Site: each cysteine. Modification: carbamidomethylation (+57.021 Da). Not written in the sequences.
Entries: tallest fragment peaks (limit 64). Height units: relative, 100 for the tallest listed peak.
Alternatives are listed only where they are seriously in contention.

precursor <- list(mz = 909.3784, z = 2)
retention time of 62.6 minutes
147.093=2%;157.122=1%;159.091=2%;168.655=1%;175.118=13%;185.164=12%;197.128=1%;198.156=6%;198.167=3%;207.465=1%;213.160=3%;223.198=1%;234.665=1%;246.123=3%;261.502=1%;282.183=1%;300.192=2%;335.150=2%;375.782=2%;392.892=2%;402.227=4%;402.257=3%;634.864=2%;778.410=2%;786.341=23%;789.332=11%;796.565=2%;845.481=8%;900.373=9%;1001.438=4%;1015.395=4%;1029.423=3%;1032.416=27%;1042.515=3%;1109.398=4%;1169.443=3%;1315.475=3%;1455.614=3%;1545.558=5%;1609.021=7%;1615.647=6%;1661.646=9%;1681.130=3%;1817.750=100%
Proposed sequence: LVSWYDNEFGYSCR, carrying a sodium ion in place of a proton (+21.982 Da) at an undetermined site
Certainty: fairly confident
Alternatives: none
Species: Schistosoma mansoni
Precursor neutral mass: 1816.742 Da
Identified fragments: {"y1": 175.118, "y2": 335.150, "y6": 789.332, "y8": 1032.416, "y9": 1169.443, "b2": 213.160, "b3": 300.192, "b6": 786.341, "b7": 900.373, "b8": 1029.423, "y8-NH3": 1015.395, "y10-NH3": 1315.475, "b3-H2O": 282.183, "a2": 185.164, "a8": 1001.438, "parent": 1817.750, "imm(W)": 159.091}

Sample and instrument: Sample species: Schistosoma mansoni. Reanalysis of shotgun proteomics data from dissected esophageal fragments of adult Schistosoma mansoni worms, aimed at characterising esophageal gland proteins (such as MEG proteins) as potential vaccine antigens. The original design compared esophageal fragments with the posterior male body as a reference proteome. Sample details: material: esophageal fragment of adult worm; time: adult, 45 days after mouse infection. The digest was prepared with trypsin. For these measurements the instrument was Q Exactive HF.